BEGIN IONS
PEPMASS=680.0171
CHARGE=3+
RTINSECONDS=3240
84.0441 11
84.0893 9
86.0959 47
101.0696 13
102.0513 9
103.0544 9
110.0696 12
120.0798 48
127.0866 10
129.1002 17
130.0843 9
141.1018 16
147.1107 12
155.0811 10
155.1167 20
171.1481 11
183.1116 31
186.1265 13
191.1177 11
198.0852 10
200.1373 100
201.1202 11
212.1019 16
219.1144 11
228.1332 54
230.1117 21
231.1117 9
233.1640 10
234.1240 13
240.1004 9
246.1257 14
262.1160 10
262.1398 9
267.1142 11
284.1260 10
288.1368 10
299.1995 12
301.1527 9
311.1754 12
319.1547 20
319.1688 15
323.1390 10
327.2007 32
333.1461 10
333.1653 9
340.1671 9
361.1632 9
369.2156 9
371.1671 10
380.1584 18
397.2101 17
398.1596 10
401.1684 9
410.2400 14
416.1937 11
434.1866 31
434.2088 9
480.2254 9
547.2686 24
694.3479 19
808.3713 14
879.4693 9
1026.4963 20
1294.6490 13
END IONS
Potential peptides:
1. NIVVTQAGTGAFANFLDGDK	very likely, 90%
Chemical formula: C90H140N24O30; Precursor mass error: +6.3 ppm; Matched intensity: 52%; Cleavages seen: 9 of 19; Species: Helicobacter pylori; Neutral mass: 2037.029 Da
Peak assignments: [(147.11, "y1"), (262.14, "y2"), (434.19, "y4"), (547.27, "y5"), (694.35, "y6"), (808.37, "y7"), (1026.50, "y9"), (228.13, "b2"), (327.20, "b3"), (129.10, "y1-H2O"), (130.08, "y1-NH3"), (301.15, "y3-H2O"), (200.14, "a2"), (212.10, "int(TQ-H2O)"), (230.11, "int(TQ)"), (234.12, "int(NF-CO)"), (262.12, "int(NF)"), (480.23, "int(FANF)"), (84.04, "imm. Q-NH3"), (86.10, "imm. L/I"), (101.07, "imm. Q"), (120.08, "imm. F")]

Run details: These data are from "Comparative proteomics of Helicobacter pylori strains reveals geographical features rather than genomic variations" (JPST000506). Conditions of this sample: organism: Helicobacter pylori. Digest: trypsin.